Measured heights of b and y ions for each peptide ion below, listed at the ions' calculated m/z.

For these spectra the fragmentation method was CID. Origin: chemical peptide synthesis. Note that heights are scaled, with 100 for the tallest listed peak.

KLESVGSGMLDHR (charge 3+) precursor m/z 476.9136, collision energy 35
156.593 8 y_2++
175.119 7 y_1
186.118 1 b_3++
214.106 1 y_3++
242.186 3 b_2
270.648 12 y_4++
279.168 1 b_5++
312.178 48 y_2
336.168 10 y_5++
351.195 1 b_7++
364.679 17 y_6++
371.229 6 b_3
379.706 4 b_8++
408.195 13 y_7++
427.205 43 y_3
436.706 19 y_8++
445.226 3 b_9++
458.261 16 b_4
486.240 4 y_9++
501.768 2 b_10++
529.756 22 y_10++
540.289 48 y_4
557.329 7 b_5
559.282 2 b_11++
594.277 29 y_11++
614.351 9 b_6
627.811 7 b_12++
650.819 100 y_12++
671.329 10 y_5
701.383 5 b_7
728.351 9 y_6
758.404 27 b_8
815.383 3 y_7
872.404 11 y_8
889.445 20 b_9
971.473 1 y_9
1002.529 1 b_10
1058.505 1 y_10
1117.556 2 b_11
1187.547 1 y_11

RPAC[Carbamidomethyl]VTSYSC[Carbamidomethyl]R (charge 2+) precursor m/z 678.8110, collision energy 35
254.161 5 b_2
325.198 2 b_3
335.150 6 y_2
343.176 1 b_6++
387.166 4 y_6++
422.182 4 y_3
468.224 5 b_8++
485.229 6 b_4
511.740 6 b_9++
584.297 13 b_5
585.245 10 y_4
591.755 5 b_10++
600.760 23 y_10++
672.277 16 y_5
685.345 7 b_6
772.377 18 b_7
773.325 29 y_6
872.393 15 y_7
935.440 40 b_8
1022.472 33 b_9
1032.424 19 y_8
1103.461 22 y_9
1182.503 30 b_10
1200.514 100 y_10

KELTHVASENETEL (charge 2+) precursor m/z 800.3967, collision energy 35
258.145 1 b_2
261.145 1 y_2
362.192 2 y_3
371.229 2 b_3
390.224 1 b_7++
472.277 3 b_4
491.235 1 y_4
498.261 1 b_9++
555.283 2 b_10++
564.762 1 y_10++
605.278 4 y_5
609.336 10 b_5
615.286 1 y_11++
619.804 11 b_11++
670.328 26 b_12++
671.828 1 y_12++
708.404 37 b_6
734.849 100 b_13++
736.349 3 y_13++
779.441 25 b_7
821.352 4 y_7
866.473 7 b_8
892.389 12 y_8
991.458 5 y_9
995.516 13 b_9
1109.559 5 b_10
1128.517 7 y_10
1229.564 4 y_11
1238.601 13 b_11
1339.649 5 b_12
1342.649 2 y_12
1468.691 1 b_13
1471.691 2 y_13

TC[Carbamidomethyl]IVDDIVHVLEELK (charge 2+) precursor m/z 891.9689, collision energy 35
260.197 5 y_2
262.086 8 b_2
375.170 24 b_3
389.239 11 y_3
434.250 1 y_7++
474.238 10 b_4
518.282 15 y_4
527.255 2 b_9++
540.327 2 y_9++
576.790 5 b_10++
589.265 12 b_5
597.840 4 y_10++
631.366 44 y_5
633.332 3 b_11++
655.354 8 y_11++
697.853 12 b_12++
704.292 15 b_6
704.888 18 y_12++
730.435 33 y_6
761.430 46 y_13++
762.374 15 b_13++
817.376 29 b_7
841.445 14 y_14++
867.493 100 y_7
916.444 12 b_8
966.562 76 y_8
1053.503 27 b_9
1079.646 42 y_9
1152.572 56 b_10
1194.673 54 y_10
1265.656 27 b_11
1309.700 88 y_11
1394.698 39 b_12
1408.768 73 y_12
1521.852 21 y_13
1523.741 42 b_13
1636.825 20 b_14
1681.883 1 y_14

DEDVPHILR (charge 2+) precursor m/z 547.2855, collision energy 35
175.119 2 y_1
245.077 7 b_2
269.677 3 y_4++
288.203 5 y_2
318.203 8 y_5++
347.146 1 b_6++
360.104 47 b_3
367.737 6 y_6++
401.287 4 y_3
403.688 1 b_7++
425.251 7 y_7++
459.172 13 b_4
460.230 1 b_8++
489.772 10 y_8++
538.346 16 y_4
556.225 1 b_5
635.399 100 y_5
693.284 2 b_6
734.467 6 y_6
806.368 4 b_7
849.494 9 y_7
919.452 3 b_8
978.537 1 y_8

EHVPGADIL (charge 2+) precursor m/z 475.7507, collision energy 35
232.119 1 b_4++
245.186 4 y_2
267.109 1 b_2
296.148 1 b_6++
353.661 2 b_7++
360.213 5 y_3
366.177 12 b_3
410.203 100 b_8++
431.250 1 y_4
463.230 1 b_4
488.271 1 y_5
520.251 1 b_5
585.324 11 y_6
591.289 6 b_6
684.393 1 y_7
706.315 25 b_7
819.400 38 b_8
821.452 1 y_8

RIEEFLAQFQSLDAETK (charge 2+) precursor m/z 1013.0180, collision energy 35
377.203 2 y_3
399.235 7 b_3
446.225 1 y_8++
448.240 30 y_4
494.267 1 b_8++
519.759 1 y_9++
528.278 13 b_4
563.267 12 y_5
619.307 1 y_11++
631.830 1 b_10++
675.346 15 b_5
676.351 11 y_6
731.888 2 b_12++
749.383 1 y_13++
763.383 25 y_7
788.430 35 b_6
789.402 10 b_13++
824.920 4 b_14++
859.467 44 b_7
878.425 3 y_15++
889.441 3 b_15++
891.442 8 y_8
939.965 6 b_16++
987.526 65 b_8
1038.510 30 y_9
1134.594 36 b_9
1166.569 12 y_10
1237.606 26 y_11
1262.653 50 b_10
1349.685 20 b_11
1350.690 12 y_12
1462.769 27 b_12
1497.758 13 y_13
1577.796 100 b_13
1626.801 8 y_14
1648.833 21 b_14
1755.844 2 y_15
1777.875 56 b_15
1868.928 1 y_16
1878.923 10 b_16

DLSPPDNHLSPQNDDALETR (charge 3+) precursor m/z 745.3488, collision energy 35
229.118 2 b_2
276.167 2 y_2
295.169 1 y_5++
316.150 7 b_3
405.209 2 y_3
410.196 1 y_7++
413.203 1 b_4
438.696 1 b_8++
467.217 1 y_8++
495.238 1 b_9++
510.256 2 b_5
518.293 2 y_4
531.247 1 y_9++
579.773 43 y_10++
587.280 1 b_11++
589.330 3 y_5
623.289 5 y_11++
625.283 2 b_6
651.310 4 b_12++
679.831 2 y_12++
704.357 4 y_6
708.331 2 b_13++
739.326 1 b_7
748.360 1 y_13++
765.845 1 b_14++
805.382 2 y_14++
819.384 3 y_7
823.358 2 b_15++
858.877 1 b_16++
862.895 1 y_15++
876.385 1 b_8
911.422 16 y_16++
915.419 1 b_17++
933.427 4 y_8
959.948 100 y_17++
979.940 2 b_18++
989.469 2 b_9
1003.464 48 y_18++
1030.464 1 b_19++
1061.486 1 y_9
1076.501 8 b_10
1158.539 2 y_10
1173.553 1 b_11
1245.571 1 y_11
1301.612 1 b_12
1358.655 1 y_12
1645.709 1 b_15

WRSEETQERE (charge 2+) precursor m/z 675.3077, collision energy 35
304.162 37 y_2
343.188 27 b_2
395.180 2 b_6++
396.180 1 y_6++
430.220 7 b_3
433.204 7 y_3
459.209 1 b_7++
504.217 1 y_8++
523.731 1 b_8++
559.262 46 b_4
561.263 10 y_4
582.268 16 y_9++
601.781 100 b_9++
662.310 65 y_5
688.305 46 b_5
789.353 9 b_6
791.353 45 y_6
917.411 24 b_7
920.396 18 y_7
1007.428 85 y_8
1046.454 53 b_8
1163.529 1 y_9
1202.555 1 b_9

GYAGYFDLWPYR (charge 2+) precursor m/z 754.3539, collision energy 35
221.092 1 b_2
292.129 3 b_3
338.182 3 y_2
349.151 4 b_4
425.216 4 y_6++
435.235 100 y_3
512.214 22 b_5
580.282 6 y_8++
608.793 6 y_9++
621.314 84 y_4
644.311 30 y_10++
659.282 16 b_6
725.843 54 y_11++
734.398 25 y_5
774.309 8 b_7
849.425 25 y_6
887.393 47 b_8
996.494 53 y_7
1073.473 64 b_9
1159.557 7 y_8
1170.526 4 b_10
1216.579 14 y_9
1287.616 4 y_10
1333.589 4 b_11

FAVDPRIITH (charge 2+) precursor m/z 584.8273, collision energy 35
219.113 21 b_2
257.124 9 y_2
318.181 6 b_3
320.200 1 y_5++
368.727 48 y_6++
370.208 3 y_3
400.227 1 b_7++
426.240 6 y_7++
433.208 33 b_4
475.775 15 y_8++
483.293 5 y_4
507.293 3 b_9++
511.293 10 y_9++
530.261 2 b_5
639.394 2 y_5
686.362 2 b_6
736.446 100 y_6
799.446 3 b_7
851.473 12 y_7
912.530 20 b_8
950.542 9 y_8
1013.578 40 b_9
1021.579 1 y_9

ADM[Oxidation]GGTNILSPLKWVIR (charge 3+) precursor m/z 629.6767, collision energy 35
187.071 1 b_2
287.179 1 y_4++
288.203 1 y_2
334.107 6 b_3
351.227 1 y_5++
387.271 1 y_3
391.128 1 b_4
448.150 1 b_5
456.295 5 y_7++
499.811 19 y_8++
549.197 1 b_6
556.353 13 y_9++
573.351 5 y_4
663.240 1 b_7
669.916 10 y_11++
701.446 1 y_5
720.440 12 y_12++
748.951 26 y_13++
750.879 1 b_14++
776.324 2 b_8
777.462 100 y_14++
800.414 1 b_15++
814.530 1 y_6
850.979 29 y_15++
889.408 2 b_9
908.493 3 y_16++
911.583 1 y_7
976.440 1 b_10
998.615 1 y_8
1073.493 1 b_11
1111.699 1 y_9
1186.577 1 b_12
1224.783 1 y_10
1314.672 1 b_13

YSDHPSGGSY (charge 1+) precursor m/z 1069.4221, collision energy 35
383.156 1 y_4
470.188 3 y_5
503.188 43 b_4
567.241 100 y_6
600.241 7 b_5
687.273 12 b_6
704.300 25 y_7
744.295 14 b_7
801.316 29 b_8
819.327 17 y_8
888.348 55 b_9
906.359 14 y_9

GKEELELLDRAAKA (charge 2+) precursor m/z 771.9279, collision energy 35
218.150 2 y_2
289.187 4 y_3
315.166 6 b_3
360.224 4 y_4
400.213 1 b_7++
429.264 12 y_8++
444.209 6 b_4
514.269 2 b_9++
516.325 61 y_5
550.327 4 y_10++
557.293 12 b_5
592.320 7 b_10++
614.848 9 y_11++
627.838 8 b_11++
631.352 32 y_6
663.357 64 b_12++
679.370 24 y_12++
686.336 14 b_6
727.404 100 b_13++
743.417 6 y_13++
744.436 43 y_7
799.420 19 b_7
857.520 41 y_8
912.504 23 b_8
986.563 34 y_9
1027.531 53 b_9
1099.647 24 y_10
1183.632 13 b_10
1228.690 13 y_11
1254.669 18 b_11
1325.706 63 b_12
1357.732 7 y_12
1453.801 1 b_13